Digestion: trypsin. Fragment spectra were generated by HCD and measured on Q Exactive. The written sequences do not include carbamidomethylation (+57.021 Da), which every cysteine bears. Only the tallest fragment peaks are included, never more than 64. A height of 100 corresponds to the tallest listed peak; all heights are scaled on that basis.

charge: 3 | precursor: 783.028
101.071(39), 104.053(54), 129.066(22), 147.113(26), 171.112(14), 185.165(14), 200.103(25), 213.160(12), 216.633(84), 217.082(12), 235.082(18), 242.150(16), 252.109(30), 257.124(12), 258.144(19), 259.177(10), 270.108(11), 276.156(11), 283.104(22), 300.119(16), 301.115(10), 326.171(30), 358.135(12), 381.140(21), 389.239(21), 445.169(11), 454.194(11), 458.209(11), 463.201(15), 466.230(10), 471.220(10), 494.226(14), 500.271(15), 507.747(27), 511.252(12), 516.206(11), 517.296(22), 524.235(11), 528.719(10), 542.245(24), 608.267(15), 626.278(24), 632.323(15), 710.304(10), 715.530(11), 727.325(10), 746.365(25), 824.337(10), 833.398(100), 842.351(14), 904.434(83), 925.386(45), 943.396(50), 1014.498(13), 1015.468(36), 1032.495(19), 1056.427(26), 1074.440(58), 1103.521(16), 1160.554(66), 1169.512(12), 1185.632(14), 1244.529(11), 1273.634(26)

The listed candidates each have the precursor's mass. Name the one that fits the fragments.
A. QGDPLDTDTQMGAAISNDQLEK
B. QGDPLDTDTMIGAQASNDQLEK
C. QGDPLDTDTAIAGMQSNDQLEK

It is B, QGDPLDTDTMIGAQASNDQLEK. b and y ions matched to peaks: 13 for A, 19 for B and 13 for C.

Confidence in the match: 99%
Peak annotations: 147.113 is y1 +K, 276.156 is y2 +E, 389.239 is y3 +L, 517.296 is y4 +Q, 632.323 is y5 +D, 746.365 is y6 +N, 833.398 is y7 +S, 904.434 is y8 +A, 1032.495 is y9 +Q, 1103.521 is y10 +A, 1160.554 is y11 +G, 1273.634 is y12 +I, 301.115 is b3 +QGD, 511.252 is b5 +PL, 626.278 is b6 +D, 727.325 is b7 +T, 842.351 is b8 +D, 943.396 is b9 +T, 1074.440 is b10 +M, 258.144 is y2-H2O, 500.271 is y4-NH3, 1015.468 is y9-NH3, 507.747 is y9-H2O++, 283.104 is b3-H2O, 381.140 is b4-NH3, 494.226 is b5-NH3, 608.267 is b6-H2O, 710.304 is b7-NH3, 824.337 is b8-H2O, 925.386 is b9-H2O, 1056.427 is b10-H2O, 1169.512 is b11-H2O, 101.071 is a1, 129.066 is int GA, 171.112 is int IG, 200.103 is int AQ, 217.082 is int DT, 242.150 is int QL, 257.124 is int GAQ, 270.108 is int GDP, 326.171 is int DPL, 358.135 is int NDQ, 445.169 is int SNDQ, 471.220 is int NDQL, 542.245 is int PLDTD, 104.053 is imm M